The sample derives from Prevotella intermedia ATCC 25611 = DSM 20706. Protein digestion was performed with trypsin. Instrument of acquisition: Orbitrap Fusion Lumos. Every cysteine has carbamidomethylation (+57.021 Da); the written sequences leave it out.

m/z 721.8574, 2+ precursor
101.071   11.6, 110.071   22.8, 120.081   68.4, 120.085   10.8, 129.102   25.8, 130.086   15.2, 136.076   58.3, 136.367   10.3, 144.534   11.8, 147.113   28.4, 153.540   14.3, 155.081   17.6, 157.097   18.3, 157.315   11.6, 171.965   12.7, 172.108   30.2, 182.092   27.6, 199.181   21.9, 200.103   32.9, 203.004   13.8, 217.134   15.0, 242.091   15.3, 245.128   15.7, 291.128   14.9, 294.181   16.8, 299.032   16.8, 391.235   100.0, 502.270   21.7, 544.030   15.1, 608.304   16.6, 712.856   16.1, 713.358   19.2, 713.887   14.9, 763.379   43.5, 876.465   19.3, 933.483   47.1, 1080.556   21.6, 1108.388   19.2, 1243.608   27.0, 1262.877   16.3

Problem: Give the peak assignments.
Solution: y1 +K 147.113, y2 +F 294.181, y3 +P 391.235, y6 +GWE 763.379, y7 +L 876.465, y8 +G 933.483, y9 +F 1080.556, y10 +Y 1243.608, b2 +QA 200.103, y1-H2O 129.102, y1-NH3 130.086, y4-H2O 502.270, b2-H2O 182.092, a1 101.071, a2 172.108, precursor-H2O^2+ 712.856, int. PF-CO 217.134, int. PF 245.128, imm F 120.081, imm Y 136.076, precursor-H2O^2+ M+1 713.358

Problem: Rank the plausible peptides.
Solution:
* QAYFGLGWEPFK, 99%

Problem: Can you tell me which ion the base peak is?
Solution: Identity of m/z 391.235: y3 - the last 3 residues (PFK), charge 1+.